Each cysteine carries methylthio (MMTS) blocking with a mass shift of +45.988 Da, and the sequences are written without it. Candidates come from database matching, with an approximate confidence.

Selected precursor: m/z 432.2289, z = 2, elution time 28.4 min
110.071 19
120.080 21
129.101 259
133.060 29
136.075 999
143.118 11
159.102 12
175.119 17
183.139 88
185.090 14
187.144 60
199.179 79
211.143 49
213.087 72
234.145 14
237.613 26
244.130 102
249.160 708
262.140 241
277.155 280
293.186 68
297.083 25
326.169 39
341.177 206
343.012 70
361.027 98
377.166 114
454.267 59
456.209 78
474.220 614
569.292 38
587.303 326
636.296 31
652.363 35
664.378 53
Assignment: YLLPDKD
Estimated confidence: 95%
Backbone bonds with an ion: 4 of 6; Measured neutral mass: 862.443 Da; Termini: one end was not made by the enzyme; Residues the ladder does not order: Y1-L2, K6-D7
Annotated peaks:
110.071 19 unknown
120.080 21 unknown
129.101 259 unknown
133.060 29 unknown
136.075 999 Y immonium
143.118 11 unknown
159.102 12 unknown
175.119 17 unknown
183.139 88 unknown
185.090 14 unknown
187.144 60 unknown
199.179 79 unknown
211.143 49 internal LP
213.087 72 internal PD
234.145 14 unknown
237.613 26 y4++
244.130 102 y2-H2O
249.160 708 a2
262.140 241 y2
277.155 280 b2
293.186 68 unknown
297.083 25 unknown
326.169 39 internal LPD
341.177 206 unknown
343.012 70 unknown
361.027 98 unknown
377.166 114 y3
454.267 59 internal LPDK
456.209 78 y4-H2O
474.220 614 y4
569.292 38 y5-H2O
587.303 326 y5
636.296 31 unknown
652.363 35 unknown
664.378 53 unknown

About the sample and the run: Organism: Acipenser baerii. The protein sample was treated with trypsin for digestion. The mass spectrometer used for acquisition was Orbitrap Exploris 480.